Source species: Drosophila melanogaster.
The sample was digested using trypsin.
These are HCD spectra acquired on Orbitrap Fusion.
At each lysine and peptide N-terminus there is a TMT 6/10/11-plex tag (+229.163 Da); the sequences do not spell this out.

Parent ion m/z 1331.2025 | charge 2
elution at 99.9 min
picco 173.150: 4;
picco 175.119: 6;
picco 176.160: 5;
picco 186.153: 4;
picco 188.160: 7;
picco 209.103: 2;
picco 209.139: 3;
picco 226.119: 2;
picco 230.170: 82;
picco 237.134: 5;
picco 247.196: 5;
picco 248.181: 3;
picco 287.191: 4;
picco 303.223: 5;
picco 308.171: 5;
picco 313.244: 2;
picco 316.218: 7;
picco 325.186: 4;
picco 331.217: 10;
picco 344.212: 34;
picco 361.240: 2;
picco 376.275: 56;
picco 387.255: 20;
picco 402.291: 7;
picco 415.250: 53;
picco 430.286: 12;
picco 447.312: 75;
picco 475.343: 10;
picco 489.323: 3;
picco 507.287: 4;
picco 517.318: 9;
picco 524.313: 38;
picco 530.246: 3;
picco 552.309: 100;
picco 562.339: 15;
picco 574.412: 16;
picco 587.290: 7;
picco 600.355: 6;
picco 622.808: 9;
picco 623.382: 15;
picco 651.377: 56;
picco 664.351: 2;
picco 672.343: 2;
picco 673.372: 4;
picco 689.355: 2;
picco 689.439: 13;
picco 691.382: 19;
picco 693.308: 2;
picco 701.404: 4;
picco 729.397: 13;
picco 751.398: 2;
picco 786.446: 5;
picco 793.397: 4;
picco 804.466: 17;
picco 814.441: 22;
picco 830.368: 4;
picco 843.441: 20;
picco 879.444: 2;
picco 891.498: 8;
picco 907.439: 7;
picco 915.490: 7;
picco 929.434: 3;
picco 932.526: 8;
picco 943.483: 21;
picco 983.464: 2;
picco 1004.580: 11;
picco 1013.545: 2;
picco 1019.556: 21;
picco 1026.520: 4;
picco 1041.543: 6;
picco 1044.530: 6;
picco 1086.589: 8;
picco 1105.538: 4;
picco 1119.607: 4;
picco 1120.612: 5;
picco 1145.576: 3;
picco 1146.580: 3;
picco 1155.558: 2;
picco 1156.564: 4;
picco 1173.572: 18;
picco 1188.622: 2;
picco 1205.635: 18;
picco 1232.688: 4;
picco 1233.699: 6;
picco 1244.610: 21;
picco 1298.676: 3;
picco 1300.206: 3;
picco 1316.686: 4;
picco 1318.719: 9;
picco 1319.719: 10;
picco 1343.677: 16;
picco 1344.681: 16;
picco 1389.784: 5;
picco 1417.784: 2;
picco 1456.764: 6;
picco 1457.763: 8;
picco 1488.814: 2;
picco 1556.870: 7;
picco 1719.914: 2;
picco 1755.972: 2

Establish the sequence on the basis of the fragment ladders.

Neutral mass 2660.390 Da (precursor m/z 1331.2025, 2+).

Start at 19.018 (water plus a proton) and follow the y series from the C-terminus:
y1 376.275: +357.257 = K(+229.16)
y2 447.312: +71.037 = A
y3 562.339: +115.027 = D
y4 691.382: +129.043 = E
y5 804.466: +113.084 = L/I
y6 932.526: +128.060 = Q
y7 1019.556: +87.030 = S
y8 1205.635: +186.079 = W
y9 1318.719: +113.084 = L/I
y10 1417.784: +99.065 = V
y11 1488.814: +71.030 = A
Delta mass, final y ion to intact peptide (MH+): 1172.58 = residues not identified by this step

Reading from the N-terminal end, the b series starts at a proton (1.007):
b1 344.212: +343.205 = N with the terminal +229.16
b2 415.250: +71.038 = A
b3 552.309: +137.059 = H
b4 651.377: +99.068 = V
b5 814.441: +163.064 = Y
b6 943.483: +129.042 = E
b7 1044.530: +101.047 = T
b8 1173.572: +129.042 = E
b9 1244.610: +71.038 = A
b10 1343.677: +99.067 = V
b11 1456.764: +113.087 = L/I

The matching peptide is NAHVYETEAVIWSQIEDAK; 2660.385 Da is its calculated mass. The ladders do not distinguish L from I.

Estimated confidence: confident, 99%
Fragment assignments:
b(3) 552.309
tag ion 230.170
y(2) 447.312
y(1) 376.275
b(4) 651.377
b(2) 415.250
a(3) 524.313
b(1) 344.212
b(5) 814.441
y(7) 1019.556
b(9) 1244.610
b(6) 943.483
a(2) 387.255
y(4) 691.382
b(8) 1173.572
y(8) 1205.635
y(5) 804.466
b(10) isotope 1344.681
b(10) 1343.677
a(4) 623.382
y(3) 562.339
y(2)-NH3 430.286
y(9) isotope 1319.719
y(9) 1318.719
b(9)^2+ 622.808
b(11) isotope 1457.763
y(6) 932.526
y(6)-NH3 915.490
a(1) 316.218
b(11) 1456.764
b(7) 1044.530
a(5) 786.446
int. AHV 308.171
int. HV 237.134
b(7)-H2O 1026.520
y(4)-H2O 673.372
a(8) isotope 1146.580
int. HV-CO 209.139
a(8) 1145.576
y(11) 1488.814
b(10)^2+ 672.343
b(8)-H2O 1155.558
int. AH 209.103
y(10) 1417.784